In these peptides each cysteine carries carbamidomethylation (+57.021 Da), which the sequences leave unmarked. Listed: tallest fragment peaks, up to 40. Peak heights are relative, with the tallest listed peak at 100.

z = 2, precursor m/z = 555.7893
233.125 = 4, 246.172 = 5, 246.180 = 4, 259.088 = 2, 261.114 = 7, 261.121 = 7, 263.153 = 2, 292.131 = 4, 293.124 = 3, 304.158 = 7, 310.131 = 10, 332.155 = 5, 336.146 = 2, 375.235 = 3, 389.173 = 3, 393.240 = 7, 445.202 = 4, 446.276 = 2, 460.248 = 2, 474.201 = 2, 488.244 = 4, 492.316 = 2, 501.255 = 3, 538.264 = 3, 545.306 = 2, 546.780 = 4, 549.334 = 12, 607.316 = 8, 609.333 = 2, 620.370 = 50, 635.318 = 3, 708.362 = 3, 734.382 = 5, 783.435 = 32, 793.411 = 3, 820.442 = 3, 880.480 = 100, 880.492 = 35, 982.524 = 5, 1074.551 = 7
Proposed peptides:
1) ETPYAGVFVK (near certain, 99%)
Modified residues: none | Chemical formula: C53H79N11O15 | Calculated mass: 1109.5757 Da | Mass error: -10.5 ppm | Explained intensity: 42% | Bonds covered: 7 of 9 | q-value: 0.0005 | Precursor neutral mass: 1109.564 Da
Assignments: y_2 = 246.18, y_3 = 393.24, y_4 = 492.32, y_5 = 549.33, y_6 = 620.37, y_7 = 783.44, y_8 = 880.49, y_3-H2O = 375.24, p-H2O^2 = 546.78, PYAGV internal = 488.24, PYAGVF internal = 635.32

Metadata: Proteins were digested with trypsin.